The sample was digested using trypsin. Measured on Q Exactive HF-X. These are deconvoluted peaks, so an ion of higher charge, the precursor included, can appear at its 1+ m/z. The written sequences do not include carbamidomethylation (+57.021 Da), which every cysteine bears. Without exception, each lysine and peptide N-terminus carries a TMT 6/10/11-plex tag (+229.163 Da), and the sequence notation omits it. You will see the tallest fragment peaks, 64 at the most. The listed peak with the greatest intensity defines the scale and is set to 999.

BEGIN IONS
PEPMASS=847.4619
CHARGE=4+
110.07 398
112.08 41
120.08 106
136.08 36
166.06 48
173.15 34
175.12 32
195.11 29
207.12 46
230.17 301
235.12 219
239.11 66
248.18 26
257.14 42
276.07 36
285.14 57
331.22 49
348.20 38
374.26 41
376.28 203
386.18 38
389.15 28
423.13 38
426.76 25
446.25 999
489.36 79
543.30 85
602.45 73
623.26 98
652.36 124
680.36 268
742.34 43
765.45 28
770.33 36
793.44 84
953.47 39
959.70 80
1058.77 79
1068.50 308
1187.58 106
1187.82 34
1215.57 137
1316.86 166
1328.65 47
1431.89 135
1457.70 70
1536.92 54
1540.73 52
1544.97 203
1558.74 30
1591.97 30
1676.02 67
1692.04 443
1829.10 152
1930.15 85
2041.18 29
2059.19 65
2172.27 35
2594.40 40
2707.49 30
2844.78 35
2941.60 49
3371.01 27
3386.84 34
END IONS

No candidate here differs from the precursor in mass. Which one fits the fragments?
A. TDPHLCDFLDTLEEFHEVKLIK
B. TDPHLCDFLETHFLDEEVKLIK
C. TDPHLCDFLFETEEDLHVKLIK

Candidate B. In terms of matched b and y ions, the counts are 20 for A, 28 for B and 19 for C.

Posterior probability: 99%
Peak labels:
  376.28 y(1)
  489.36 y(2)
  602.45 y(3)
  959.70 y(4)
  1058.77 y(5)
  1187.82 y(6)
  1316.86 y(7)
  1431.89 y(8)
  1544.97 y(9)
  1692.04 y(10)
  1829.10 y(11)
  1930.15 y(12)
  2059.19 y(13)
  2172.27 y(14)
  2594.40 y(17)
  2707.49 y(18)
  2941.60 y(20)
  331.22 b(1)
  446.25 b(2)
  543.30 b(3)
  680.36 b(4)
  793.44 b(5)
  953.47 b(6)
  1068.50 b(7)
  1215.57 b(8)
  1328.65 b(9)
  1457.70 b(10)
  1558.74 b(11)
  2041.18 y(13)-H2O
  1540.73 b(11)-H2O
  652.36 a(4)
  765.45 a(5)
  1187.58 a(8)
  3386.84 precursor
  207.12 PH-CO internal
  235.12 PH internal
  239.11 TH internal
  257.14 HF-CO internal
  276.07 CD internal
  285.14 HF internal
  348.20 PHL internal
  386.18 THF internal
  389.15 LCD internal
  423.13 CDF internal
  623.26 PHLCD internal
  770.33 PHLCDF internal
  110.07 imm(H)
  120.08 imm(F)
  230.17 cleaved tag